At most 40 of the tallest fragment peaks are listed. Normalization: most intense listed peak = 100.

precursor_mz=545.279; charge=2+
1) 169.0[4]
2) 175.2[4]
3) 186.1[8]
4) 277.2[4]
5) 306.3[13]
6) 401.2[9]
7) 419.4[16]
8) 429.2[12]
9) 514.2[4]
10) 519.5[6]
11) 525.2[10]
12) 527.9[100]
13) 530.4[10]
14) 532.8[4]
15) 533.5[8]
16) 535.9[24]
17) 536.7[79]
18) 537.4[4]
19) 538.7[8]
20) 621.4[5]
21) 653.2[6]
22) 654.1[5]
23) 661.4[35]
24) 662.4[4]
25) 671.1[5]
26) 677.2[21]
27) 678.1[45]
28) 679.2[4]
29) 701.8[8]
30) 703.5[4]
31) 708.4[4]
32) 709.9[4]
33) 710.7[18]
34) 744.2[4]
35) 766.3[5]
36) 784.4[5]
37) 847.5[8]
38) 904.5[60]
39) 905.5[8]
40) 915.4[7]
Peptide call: GQGWLELMR
P(correct): 99%
Monoisotopic mass: 1088.5437 Da
Cleavages seen: 6 of 8
Stretches of unproven order: G1-Q2, L5-E6
Interpreted peaks:
- b2-NH3, 169.0
- y1, 175.2
- b2, 186.1
- y2, 306.3
- y3-H2O or a4, 401.2
- y3, 419.4
- b4, 429.2
- b5-NH3, 525.2
- y4-H2O, 530.4
- precursor-H2O 2+, 536.7
- y5, 661.4
- y5 iso1, 662.4
- b7, 784.4
- y6, 847.5
- y7, 904.5
- y7 iso1, 905.5
- b8, 915.4

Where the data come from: Species in the dataset: Bathymodiolus thermophilus and Bathymodiolus azoricus. Enzyme used for proteolysis: trypsin. Fragment m/z values are accurate only to about 0.5.